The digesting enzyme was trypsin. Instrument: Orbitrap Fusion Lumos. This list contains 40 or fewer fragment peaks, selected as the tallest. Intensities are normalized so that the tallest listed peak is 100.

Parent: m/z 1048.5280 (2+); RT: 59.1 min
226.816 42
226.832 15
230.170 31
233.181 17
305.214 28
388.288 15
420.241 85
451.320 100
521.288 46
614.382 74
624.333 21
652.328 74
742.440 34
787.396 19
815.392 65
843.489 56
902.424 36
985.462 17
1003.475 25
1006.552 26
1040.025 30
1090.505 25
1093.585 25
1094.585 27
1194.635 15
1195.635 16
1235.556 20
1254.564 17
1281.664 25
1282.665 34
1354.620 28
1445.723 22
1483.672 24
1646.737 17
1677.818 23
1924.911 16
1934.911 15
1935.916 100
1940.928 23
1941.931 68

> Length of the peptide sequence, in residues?
Residue count: 12.

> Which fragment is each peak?
tag ion 305.21
b1 420.24
y1 451.32
b2 521.29
y2 614.38
a3 624.33
b3 652.33
y3 742.44
a4 787.40
b4 815.39
y4 843.49
b5 902.42
b6-H2O 985.46
b6 1003.48
y5 1006.55
b7 1090.51
y6 1093.59
y6 iso1 1094.59
y7 1194.64
y7 iso1 1195.64
b8-H2O 1235.56
y8 1281.66
y8 iso1 1282.67
b9 1354.62

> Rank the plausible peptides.
[TMTpro]-DTMYSTSYTQYK[TMTpro], high, 99%

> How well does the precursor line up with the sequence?
Calculation gives m/z 1048.5287, hence an error of -0.7 ppm.

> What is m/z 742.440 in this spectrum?
The ion y3 accounts for m/z 742.440: the last 3 residues (QYK), charge 1+.

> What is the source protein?
Uncharacterized protein (Bd1904, Q6MLV0), residues 147 to 158.

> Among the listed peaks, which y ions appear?
y1, y2, y3, y4, y5, y6, y7 and y8.